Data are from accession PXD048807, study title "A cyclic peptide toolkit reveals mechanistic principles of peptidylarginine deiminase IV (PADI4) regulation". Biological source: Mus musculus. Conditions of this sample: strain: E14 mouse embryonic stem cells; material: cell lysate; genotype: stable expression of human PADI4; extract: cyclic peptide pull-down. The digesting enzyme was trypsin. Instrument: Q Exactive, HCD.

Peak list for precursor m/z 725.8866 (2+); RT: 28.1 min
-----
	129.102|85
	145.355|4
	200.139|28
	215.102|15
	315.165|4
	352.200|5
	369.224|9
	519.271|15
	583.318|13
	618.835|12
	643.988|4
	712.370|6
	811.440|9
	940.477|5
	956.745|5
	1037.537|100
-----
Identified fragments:
m/z 369.224: y3
m/z 712.370: y6
m/z 811.440: y7
m/z 940.477: y8
m/z 1037.537: y9
m/z 519.271: y9 2+
m/z 583.318: y10 2+
m/z 618.835: y11 2+
m/z 215.102: b2
m/z 352.200: y3-NH3
m/z 200.139: internal-AK
m/z 315.165: internal-DAK
Putative IDs:
  VDAKPEVQSQPPR | 99%
Modified residues: none | Bond coverage: 7 of 12 | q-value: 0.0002 | Protein match: Ras GTPase-activating protein-binding protein 2 (G3bp2, P97379) | Protein positions: 278-290 | Organism: Mus musculus | Residues whose order the peaks leave open: V1-D2, Q8-Q10, P11-R13